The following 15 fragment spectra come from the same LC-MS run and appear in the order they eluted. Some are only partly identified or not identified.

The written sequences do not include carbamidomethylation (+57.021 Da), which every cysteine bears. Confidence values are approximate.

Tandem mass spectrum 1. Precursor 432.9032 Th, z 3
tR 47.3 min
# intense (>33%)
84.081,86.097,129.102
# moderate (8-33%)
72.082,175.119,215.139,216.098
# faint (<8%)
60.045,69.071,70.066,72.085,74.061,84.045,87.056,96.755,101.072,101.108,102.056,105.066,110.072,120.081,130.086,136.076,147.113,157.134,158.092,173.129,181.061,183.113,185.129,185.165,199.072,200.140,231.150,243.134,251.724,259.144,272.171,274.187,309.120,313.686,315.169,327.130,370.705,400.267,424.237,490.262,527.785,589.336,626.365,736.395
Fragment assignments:
* 175.119 = y1
* 272.171 = y2
* 400.267 = y3
* 626.365 = y5
* 313.686 = y5++
* 370.705 = y6++
* 527.785 = y9++
* 243.134 = b2
* 158.092 = y1-NH3
* 215.139 = a2
* 216.098 = internal-SQ
* 315.169 = internal-SQV
* 60.045 = immonium S
* 70.066 = immonium P
* 72.082 = immonium V
* 84.045 = immonium E-H2O
* 84.081 = immonium K-NH3
* 86.097 = immonium L/I
* 87.056 = immonium N
* 101.072 = immonium Q
* 101.108 = immonium K
* 102.056 = immonium E
Peptide: IESQVNPEKPR (confident)

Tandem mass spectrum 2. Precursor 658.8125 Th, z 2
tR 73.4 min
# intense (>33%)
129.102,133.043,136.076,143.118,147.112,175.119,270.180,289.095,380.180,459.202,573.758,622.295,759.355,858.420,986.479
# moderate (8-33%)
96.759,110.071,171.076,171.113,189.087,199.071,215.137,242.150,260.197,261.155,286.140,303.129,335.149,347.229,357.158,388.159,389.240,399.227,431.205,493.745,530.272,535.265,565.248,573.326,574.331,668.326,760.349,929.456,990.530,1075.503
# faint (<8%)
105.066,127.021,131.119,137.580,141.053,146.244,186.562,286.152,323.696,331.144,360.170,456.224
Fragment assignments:
* 175.119 = y1
* 335.149 = y2
* 535.265 = y4
* 622.295 = y5
* 759.355 = y6
* 380.180 = y6++
* 858.420 = y7
* 929.456 = y8
* 986.479 = y9
* 493.745 = y9++
* 573.758 = y10++
* 171.113 = b2
* 331.144 = b3
* 388.159 = b4
* 459.202 = b5
* 431.205 = y3-NH3
* 456.224 = y8-H2O++
* 565.248 = y10-NH3++
* 143.118 = a2
* 360.170 = a4
* 289.095 = internal-CGA
* 110.071 = immonium H
* 133.043 = immonium C(cam)
Peptide: GLCGAVHSSICR (confident)

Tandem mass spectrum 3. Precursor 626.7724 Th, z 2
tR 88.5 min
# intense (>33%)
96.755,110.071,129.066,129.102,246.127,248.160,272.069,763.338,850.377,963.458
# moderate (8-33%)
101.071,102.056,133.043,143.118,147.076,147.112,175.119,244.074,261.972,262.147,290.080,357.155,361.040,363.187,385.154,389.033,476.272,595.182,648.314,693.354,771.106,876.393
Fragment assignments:
* 147.112 = y1
* 248.160 = y2
* 363.187 = y3
* 476.272 = y4
* 648.314 = y6
* 763.338 = y7
* 850.377 = y8
* 963.458 = y9
* 290.080 = b2
* 129.102 = y1-H2O
* 272.069 = b2-H2O
* 385.154 = b3-H2O
* 102.056 = a1
* 133.043 = immonium C(cam)
Peptide: ECLSDGDLDTK (confident)

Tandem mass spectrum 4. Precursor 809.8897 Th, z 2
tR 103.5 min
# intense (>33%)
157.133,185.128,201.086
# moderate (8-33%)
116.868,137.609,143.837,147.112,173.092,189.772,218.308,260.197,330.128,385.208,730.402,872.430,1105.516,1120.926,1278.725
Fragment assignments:
* 147.112 = y1
* 260.197 = y2
* 730.402 = y6
* 1105.516 = y9
* 185.128 = b2
* 385.208 = b4
* 157.133 = a2
* 173.092 = internal-AE-CO
* 201.086 = internal-AE
* 330.128 = internal-AEE
Peptide: AIAEESCQENVQLK (fairly confident)

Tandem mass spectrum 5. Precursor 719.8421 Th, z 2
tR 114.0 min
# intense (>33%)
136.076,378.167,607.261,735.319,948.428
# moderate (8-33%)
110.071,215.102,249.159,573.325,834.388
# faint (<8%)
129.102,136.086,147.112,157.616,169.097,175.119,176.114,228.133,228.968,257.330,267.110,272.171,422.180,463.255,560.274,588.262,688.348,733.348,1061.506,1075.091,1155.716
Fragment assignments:
* 175.119 = y1
* 422.180 = y3
* 607.261 = y5
* 735.319 = y6
* 834.388 = y7
* 948.428 = y8
* 1061.506 = y9
* 215.102 = b2
* 378.167 = b3
* 588.262 = b5-NH3
* 228.133 = internal-IN
* 136.076 = immonium Y
Peptide: VDYINVQGQSCR (confident)

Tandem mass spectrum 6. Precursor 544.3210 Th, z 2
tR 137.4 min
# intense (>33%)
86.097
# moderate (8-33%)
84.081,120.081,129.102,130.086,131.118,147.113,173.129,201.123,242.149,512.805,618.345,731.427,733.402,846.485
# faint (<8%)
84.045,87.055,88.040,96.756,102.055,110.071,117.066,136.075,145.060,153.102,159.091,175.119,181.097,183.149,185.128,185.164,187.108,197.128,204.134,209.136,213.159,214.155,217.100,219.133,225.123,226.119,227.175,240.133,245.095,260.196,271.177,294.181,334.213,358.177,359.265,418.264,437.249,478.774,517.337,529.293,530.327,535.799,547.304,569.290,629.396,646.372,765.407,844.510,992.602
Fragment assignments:
* 147.113 = y1
* 260.196 = y2
* 359.265 = y3
* 517.337 = y5
* 646.372 = y6
* 733.402 = y7
* 846.485 = y8
* 242.149 = b2
* 129.102 = y1-H2O
* 130.086 = y1-NH3
* 478.774 = y9-H2O++
* 225.123 = b2-NH3
* 214.155 = a2
* 535.799 = prec-NH3++
* 173.129 = internal-IS-CO
* 185.164 = internal-VI-CO
* 201.123 = internal-IS
* 213.159 = internal-VI
* 84.045 = immonium E-H2O
* 84.081 = immonium K-NH3
* 86.097 = immonium L/I
* 102.055 = immonium E
Peptide: IQISEGTVIK (confident)
Apparently also in the isolation window: M[Oxidation]PILAETGIK, charge 2, m/z 544.80; its peaks: b2 245.095, b3 358.177, y4 418.264, y5 547.304, y6 618.345, y7 731.427, y8 844.510

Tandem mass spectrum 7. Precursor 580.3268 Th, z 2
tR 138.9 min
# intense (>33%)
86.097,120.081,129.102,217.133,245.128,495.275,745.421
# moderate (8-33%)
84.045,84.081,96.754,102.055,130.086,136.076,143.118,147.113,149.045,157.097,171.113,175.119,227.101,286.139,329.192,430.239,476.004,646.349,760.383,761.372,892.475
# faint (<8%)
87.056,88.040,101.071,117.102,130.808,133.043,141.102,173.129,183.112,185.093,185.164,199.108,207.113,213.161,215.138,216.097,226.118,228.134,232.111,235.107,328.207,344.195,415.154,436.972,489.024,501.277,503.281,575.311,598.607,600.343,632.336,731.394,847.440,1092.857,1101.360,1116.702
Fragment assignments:
* 147.113 = y1
* 575.311 = y5
* 646.349 = y6
* 745.421 = y7
* 495.275 = y9++
* 171.113 = b2
* 129.102 = y1-H2O
* 130.086 = y1-NH3
* 143.118 = a2
* 344.195 = internal-PFV
* 84.081 = immonium K-NH3
* 86.097 = immonium L/I
* 87.056 = immonium N
* 120.081 = immonium F
Peptide: VAPFVASNLNK (confident)
Apparently also in the isolation window: GVEICVATPGR, charge 2, m/z 579.80; its peaks: b2 157.097, y1 175.119, b3 286.139, y3 329.192, y4 430.239, y5 501.277, y6 600.343

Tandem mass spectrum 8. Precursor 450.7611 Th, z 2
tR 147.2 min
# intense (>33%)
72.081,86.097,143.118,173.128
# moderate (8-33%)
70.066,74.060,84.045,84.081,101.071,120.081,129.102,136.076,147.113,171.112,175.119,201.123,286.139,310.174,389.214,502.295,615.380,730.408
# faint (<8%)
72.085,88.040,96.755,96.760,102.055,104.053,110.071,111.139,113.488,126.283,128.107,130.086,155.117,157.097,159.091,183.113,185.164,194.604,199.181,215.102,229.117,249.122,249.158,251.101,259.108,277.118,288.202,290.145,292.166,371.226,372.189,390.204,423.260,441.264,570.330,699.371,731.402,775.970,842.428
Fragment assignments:
* 175.119 = y1
* 290.145 = y2
* 389.214 = y3
* 502.295 = y4
* 615.380 = y5
* 730.408 = y6
* 171.112 = b2
* 286.139 = b3
* 372.189 = y3-NH3
* 143.118 = a2
* 201.123 = internal-DL-CO
* 215.102 = internal-VD
* 229.117 = internal-DL
* 72.081 = immonium V
* 86.097 = immonium L/I
* 88.040 = immonium D
Peptide: AVDLLVDR (confident)

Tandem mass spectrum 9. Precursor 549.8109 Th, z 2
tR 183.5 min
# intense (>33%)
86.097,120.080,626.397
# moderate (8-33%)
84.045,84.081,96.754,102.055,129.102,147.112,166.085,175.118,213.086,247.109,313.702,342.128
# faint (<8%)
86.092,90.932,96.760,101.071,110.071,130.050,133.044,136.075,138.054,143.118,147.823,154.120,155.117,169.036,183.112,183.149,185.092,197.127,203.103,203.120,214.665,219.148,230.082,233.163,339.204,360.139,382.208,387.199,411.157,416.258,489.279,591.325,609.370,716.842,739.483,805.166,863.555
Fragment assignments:
* 175.118 = y1
* 416.258 = y3
* 626.397 = y5
* 313.702 = y5++
* 739.483 = y6
* 360.139 = b3
* 609.370 = y5-NH3
* 213.086 = b2-H2O
* 342.128 = b3-H2O
* 102.055 = a1
* 203.103 = a2
* 339.204 = internal-PLQ
* 84.045 = immonium E-H2O
* 86.097 = immonium L/I
* 101.071 = immonium Q
Peptide: ETEIPLQLR (fairly confident)

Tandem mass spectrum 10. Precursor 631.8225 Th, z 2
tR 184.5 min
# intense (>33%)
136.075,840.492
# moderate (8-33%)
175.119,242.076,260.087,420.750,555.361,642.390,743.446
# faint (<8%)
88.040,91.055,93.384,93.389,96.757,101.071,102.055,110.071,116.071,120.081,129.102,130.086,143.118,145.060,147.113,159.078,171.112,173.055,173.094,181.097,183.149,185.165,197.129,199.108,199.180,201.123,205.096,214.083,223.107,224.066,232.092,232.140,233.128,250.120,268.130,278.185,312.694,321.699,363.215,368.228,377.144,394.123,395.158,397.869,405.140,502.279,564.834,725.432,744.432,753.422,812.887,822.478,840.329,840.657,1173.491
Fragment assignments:
* 175.119 = y1
* 232.140 = y2
* 555.361 = y5
* 642.390 = y6
* 321.699 = y6++
* 743.446 = y7
* 840.492 = y8
* 420.750 = y8++
* 502.279 = y9++
* 173.055 = b2
* 260.087 = b3
* 312.694 = y6-H2O++
* 725.432 = y7-H2O
* 363.215 = y7-H2O++
* 822.478 = y8-H2O
* 242.076 = b3-H2O
* 405.140 = b4-H2O
* 88.040 = a1
* 145.060 = a2
* 232.092 = a3
* 143.118 = internal-LG-CO
* 171.112 = internal-LG
* 181.097 = internal-PT-H2O
* 199.108 = internal-PT
* 136.075 = immonium Y
Peptide: DGSYPTSPLLGR (confident)

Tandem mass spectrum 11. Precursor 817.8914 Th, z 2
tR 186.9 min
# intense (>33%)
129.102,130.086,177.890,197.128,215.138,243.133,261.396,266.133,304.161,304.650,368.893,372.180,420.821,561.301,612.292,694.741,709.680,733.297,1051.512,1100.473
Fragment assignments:
* 561.301 = y5
* 243.133 = b2
* 372.180 = b3
* 129.102 = y1-H2O
* 130.086 = y1-NH3
* 215.138 = a2
Peptide: EIEIAQNEM[Oxidation]PGLM[Oxidation]K (tentative)

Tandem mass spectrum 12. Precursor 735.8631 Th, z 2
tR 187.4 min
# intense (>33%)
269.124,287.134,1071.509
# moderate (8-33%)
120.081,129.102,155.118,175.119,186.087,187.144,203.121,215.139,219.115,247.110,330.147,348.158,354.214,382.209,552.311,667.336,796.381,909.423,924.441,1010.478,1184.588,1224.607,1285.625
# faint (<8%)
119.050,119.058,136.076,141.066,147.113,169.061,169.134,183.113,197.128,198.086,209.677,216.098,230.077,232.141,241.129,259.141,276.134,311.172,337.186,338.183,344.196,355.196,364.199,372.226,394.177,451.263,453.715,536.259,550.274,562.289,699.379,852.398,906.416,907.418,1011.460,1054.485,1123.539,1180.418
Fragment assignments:
* 175.119 = y1
* 338.183 = y2
* 451.263 = y3
* 552.311 = y4
* 667.336 = y5
* 796.381 = y6
* 924.441 = y7
* 1071.509 = y8
* 536.259 = y8++
* 1184.588 = y9
* 1285.625 = y10
* 186.087 = b2
* 287.134 = b3
* 906.416 = y7-H2O
* 907.418 = y7-NH3
* 453.715 = y7-H2O++
* 1054.485 = y8-NH3
* 169.061 = b2-NH3
* 269.124 = b3-H2O
* 382.209 = b4-H2O
* 259.141 = a3
* 187.144 = internal-TI-CO
* 197.128 = internal-TI-H2O
* 198.086 = internal-NT-H2O
* 215.139 = internal-TI
* 216.098 = internal-NT
* 276.134 = internal-FQ
* 120.081 = immonium F
* 136.076 = immonium Y
Peptide: ANTIFQEDTIYR (confident)

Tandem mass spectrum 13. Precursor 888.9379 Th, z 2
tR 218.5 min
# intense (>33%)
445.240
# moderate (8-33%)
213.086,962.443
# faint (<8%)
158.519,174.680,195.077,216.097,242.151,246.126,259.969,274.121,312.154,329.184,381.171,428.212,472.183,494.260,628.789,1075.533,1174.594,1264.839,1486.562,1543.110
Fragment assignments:
* 445.240 = y4
* 962.443 = y9
* 1075.533 = y10
* 1174.594 = y11
* 428.212 = y4-NH3
* 213.086 = b2-H2O
* 312.154 = b3-H2O
* 472.183 = b4-H2O
* 246.126 = internal-CI-CO
* 274.121 = internal-CI
Peptide: ETVCIVLSDDSIPNSK (fairly confident)

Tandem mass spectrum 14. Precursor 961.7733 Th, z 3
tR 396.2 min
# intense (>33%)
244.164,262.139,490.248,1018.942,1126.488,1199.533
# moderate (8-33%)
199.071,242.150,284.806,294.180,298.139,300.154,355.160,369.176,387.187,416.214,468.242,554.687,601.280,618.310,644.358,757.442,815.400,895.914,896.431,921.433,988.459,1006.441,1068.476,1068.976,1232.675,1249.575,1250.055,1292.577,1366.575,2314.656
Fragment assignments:
* 262.139 = y2
* 490.248 = y4
* 618.310 = y5
* 895.914 = y15++
* 1018.942 = y17++
* 1068.476 = y18++
* 1199.533 = y20++
* 1292.577 = y22++
* 300.154 = b3
* 387.187 = b4
* 601.280 = y5-NH3
* 369.176 = b4-H2O
* 468.242 = b5-H2O
* 242.150 = internal-LQ
* 1068.976 = y18++ isotope
Peptide: GIESVFDVMDMEDGERNDLLQLDDK (fairly confident)

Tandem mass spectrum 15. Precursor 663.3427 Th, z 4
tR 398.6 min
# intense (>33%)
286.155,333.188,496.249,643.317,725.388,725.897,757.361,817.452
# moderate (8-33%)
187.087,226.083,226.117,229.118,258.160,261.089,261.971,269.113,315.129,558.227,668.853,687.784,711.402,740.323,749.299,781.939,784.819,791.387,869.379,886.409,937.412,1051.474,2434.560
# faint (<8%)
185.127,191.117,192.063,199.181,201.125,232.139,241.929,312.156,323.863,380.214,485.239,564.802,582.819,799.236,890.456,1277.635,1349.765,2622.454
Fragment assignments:
* 232.139 = y2
* 333.188 = y3
* 496.249 = y4
* 643.317 = y5
* 757.361 = y6
* 886.409 = y7
* 286.155 = b2
* 668.853 = b12++
* 725.388 = b13++
* 781.939 = b14++
* 817.452 = b15++
* 869.379 = y7-NH3
* 258.160 = a2
* 185.127 = internal-AL
* 201.125 = internal-LD-CO
* 229.118 = internal-LD
* 261.089 = internal-ME
Peptide: VWLDKPSRPDAALIAMENFYTGR (confident)

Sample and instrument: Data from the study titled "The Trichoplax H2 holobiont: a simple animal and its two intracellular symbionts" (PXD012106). Species: Trichoplax sp. H2. Cleavage enzyme: trypsin. Recorded with HCD fragmentation (instrument: Q Exactive).